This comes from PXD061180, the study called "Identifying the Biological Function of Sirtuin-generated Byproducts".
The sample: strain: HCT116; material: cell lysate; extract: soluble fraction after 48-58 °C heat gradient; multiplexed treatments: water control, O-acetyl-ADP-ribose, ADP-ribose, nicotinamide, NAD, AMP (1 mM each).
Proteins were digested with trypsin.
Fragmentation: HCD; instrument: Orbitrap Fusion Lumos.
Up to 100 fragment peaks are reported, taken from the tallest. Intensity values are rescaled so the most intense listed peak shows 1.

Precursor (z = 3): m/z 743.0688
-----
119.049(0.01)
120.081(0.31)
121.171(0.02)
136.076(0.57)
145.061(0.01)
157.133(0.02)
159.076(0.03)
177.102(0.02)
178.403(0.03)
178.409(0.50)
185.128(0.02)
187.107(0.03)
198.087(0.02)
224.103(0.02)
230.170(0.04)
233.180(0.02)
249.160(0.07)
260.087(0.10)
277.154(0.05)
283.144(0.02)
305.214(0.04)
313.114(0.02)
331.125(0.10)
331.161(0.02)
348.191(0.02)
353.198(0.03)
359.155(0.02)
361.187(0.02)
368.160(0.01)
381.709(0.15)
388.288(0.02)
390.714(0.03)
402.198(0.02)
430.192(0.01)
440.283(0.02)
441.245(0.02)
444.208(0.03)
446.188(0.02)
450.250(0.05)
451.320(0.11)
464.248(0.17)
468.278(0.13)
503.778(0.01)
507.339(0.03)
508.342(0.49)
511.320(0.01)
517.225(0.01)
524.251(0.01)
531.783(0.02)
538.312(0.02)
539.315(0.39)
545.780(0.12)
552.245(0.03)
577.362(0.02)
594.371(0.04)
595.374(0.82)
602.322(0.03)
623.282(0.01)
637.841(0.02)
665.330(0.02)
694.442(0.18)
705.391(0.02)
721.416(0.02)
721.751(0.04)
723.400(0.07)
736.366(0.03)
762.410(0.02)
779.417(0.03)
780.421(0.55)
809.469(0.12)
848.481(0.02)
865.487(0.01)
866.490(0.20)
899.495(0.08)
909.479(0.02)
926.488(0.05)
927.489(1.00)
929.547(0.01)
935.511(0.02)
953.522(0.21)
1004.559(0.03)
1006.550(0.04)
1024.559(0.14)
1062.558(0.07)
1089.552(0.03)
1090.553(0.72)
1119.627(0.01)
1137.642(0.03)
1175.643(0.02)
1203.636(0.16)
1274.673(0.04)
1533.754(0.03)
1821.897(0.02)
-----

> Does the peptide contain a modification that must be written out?
Yes: a TMTpro tag on the N-terminus and a TMTpro tag on K16.

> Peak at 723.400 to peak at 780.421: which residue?
Taking the difference yields 57.021, in agreement with glycine (G), residue mass 57.021.

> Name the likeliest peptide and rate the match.
(+304.21)-YAPSGFYIASGDVSGK(+304.21) (99%)

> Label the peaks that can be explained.
y1 451.320; y2 508.342; y3 595.374; y4 694.442; y5 809.469; y6 866.490; y7 953.522; y8 1024.559; y9 1137.642; b1 468.278; b2 539.315; b4 723.400; b5 780.421; b6 927.489; b7 1090.553; b8 1203.636; b9 1274.673; b12 1533.754; y3-H2O 577.362; y6-H2O 848.481; y7-H2O 935.511; y8-H2O 1006.550; y8-H2O 2+ 503.778; y9-H2O 1119.627; b4-H2O 705.391; b5-H2O 762.410; b6-H2O 909.479; a1 440.283; a2 511.320; a6 899.495; a7 1062.558; a8 1175.643; int SG 145.061; int IA-CO 157.133; int AS 159.076; int IA 185.128; int VS 187.107; int YI-CO 249.160; int SGD 260.087; int YI 277.154; int ASGD 331.125; int YIA 348.191; int SGDV 359.155; int GFY 368.160; int PSGFY 552.245; int PSGFYI 665.330; imm F 120.081; imm Y 136.076; whole tag 305.214

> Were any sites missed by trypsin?
No missed cleavages.

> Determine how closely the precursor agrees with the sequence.
The error is +1.3 ppm, given a calculated m/z of 743.0679.